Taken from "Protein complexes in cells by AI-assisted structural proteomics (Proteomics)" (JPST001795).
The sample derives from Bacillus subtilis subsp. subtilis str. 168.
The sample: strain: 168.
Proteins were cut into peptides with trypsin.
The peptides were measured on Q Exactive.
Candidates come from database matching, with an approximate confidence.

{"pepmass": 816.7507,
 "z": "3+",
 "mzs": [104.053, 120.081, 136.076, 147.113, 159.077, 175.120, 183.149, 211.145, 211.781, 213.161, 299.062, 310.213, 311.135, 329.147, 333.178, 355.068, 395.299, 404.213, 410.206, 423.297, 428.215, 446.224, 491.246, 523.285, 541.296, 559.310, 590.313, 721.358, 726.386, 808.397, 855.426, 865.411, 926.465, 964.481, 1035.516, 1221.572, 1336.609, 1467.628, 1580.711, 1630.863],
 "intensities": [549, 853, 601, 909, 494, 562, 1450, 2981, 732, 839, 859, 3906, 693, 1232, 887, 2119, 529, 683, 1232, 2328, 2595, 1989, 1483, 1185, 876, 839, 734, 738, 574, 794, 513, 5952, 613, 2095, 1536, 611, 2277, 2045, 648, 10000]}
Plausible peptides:
1. ASSTVIPIVIMN[Deamidated]GEAVGSMVSAGEK: 98%
Formula: C104H178N26O37S2
Calculated monoisotopic mass: 2447.2288 Da
Matched intensity: 66%
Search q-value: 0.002
Order taken from the database: A1-S2, S3-V5, P7-V9, G13-E14, G23-E24
Matched peaks:
* 104.053 = imm M
* 147.113 = y1
* 159.077 = b2
* 183.149 = int(IP-CO)
* 211.145 = int(IP)
* 213.161 = int(VI)
* 310.213 = int(VIP)
* 329.147 = b4-H2O
* 333.178 = y3
* 404.213 = y4
* 423.297 = int(VIPI)
* 428.215 = b5-H2O
* 446.224 = b5
* 491.246 = y5
* 541.296 = b6-H2O
* 559.310 = b6
* 590.313 = y6
* 721.358 = y7
* 808.397 = y8
* 865.411 = y9
* 964.481 = y10
* 1035.516 = y11
* 1221.572 = y13
* 1336.609 = y14
* 1467.628 = y15
* 1580.711 = y16